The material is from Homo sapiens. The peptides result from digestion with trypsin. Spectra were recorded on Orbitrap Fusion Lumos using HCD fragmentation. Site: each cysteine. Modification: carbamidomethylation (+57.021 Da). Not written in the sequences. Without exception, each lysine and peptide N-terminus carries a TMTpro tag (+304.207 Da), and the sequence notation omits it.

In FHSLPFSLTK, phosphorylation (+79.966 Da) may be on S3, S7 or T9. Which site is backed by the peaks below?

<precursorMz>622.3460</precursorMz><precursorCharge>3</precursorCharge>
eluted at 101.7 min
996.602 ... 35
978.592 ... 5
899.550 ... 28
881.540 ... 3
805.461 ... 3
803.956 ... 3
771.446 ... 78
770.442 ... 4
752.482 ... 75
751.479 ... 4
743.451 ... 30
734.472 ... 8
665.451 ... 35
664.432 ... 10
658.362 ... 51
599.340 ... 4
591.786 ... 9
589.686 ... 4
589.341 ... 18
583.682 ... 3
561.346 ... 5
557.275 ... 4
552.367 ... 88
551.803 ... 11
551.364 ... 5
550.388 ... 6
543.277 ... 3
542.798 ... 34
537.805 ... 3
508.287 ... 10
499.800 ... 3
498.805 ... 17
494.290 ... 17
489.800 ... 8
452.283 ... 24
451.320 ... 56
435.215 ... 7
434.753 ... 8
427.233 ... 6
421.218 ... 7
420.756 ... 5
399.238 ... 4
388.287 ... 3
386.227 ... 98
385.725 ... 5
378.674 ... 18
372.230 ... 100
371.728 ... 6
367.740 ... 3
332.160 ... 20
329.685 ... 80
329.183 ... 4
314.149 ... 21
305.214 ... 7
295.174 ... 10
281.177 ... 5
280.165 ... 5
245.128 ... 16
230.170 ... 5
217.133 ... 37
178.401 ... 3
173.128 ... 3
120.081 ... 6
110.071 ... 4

Position of the modification: S3. Written out: FHS[+79.9663]LPFSLTK. The observation of y4 at 752.482, y5 at 899.550 and y6 at 996.602 is consistent with S3 and inconsistent with S7. ion(s): y2 at 552.367, y4 at 752.482 and y6 at 996.602 | fits: S3 | does not fit: T9.

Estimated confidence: near certain, 99%
Ions assigned: H immonium at 110.071, F immonium at 120.081, internal-PF-CO at 217.133, internal-PF at 245.128, b2++ at 295.174, tag ion at 305.214, internal-PFS-H2O at 314.149, b3-H3PO4++ at 329.685, internal-PFS at 332.160, y4-H2O++ at 367.740, b3++ at 378.674, b4-H3PO4++ at 386.227, b5-H3PO4++ at 434.753, b4++ at 435.215, y1 at 451.320, b1 at 452.283, y6-H2O++ at 489.800, y6++ at 498.805, b6-H3PO4++ at 508.287, b7-H3PO4++ at 551.803, y2 at 552.367, b6++ at 557.275, a2 at 561.346, b2 at 589.341, precursor-H3PO4+++ at 589.686, b7-H2O++ at 591.786, b3-H3PO4 at 658.362, y3 at 665.451, y4-H2O at 734.472, y4 at 752.482, b4-H3PO4 at 771.446, y5-H2O at 881.540, y5 at 899.550, y6-H2O at 978.592, y6 at 996.602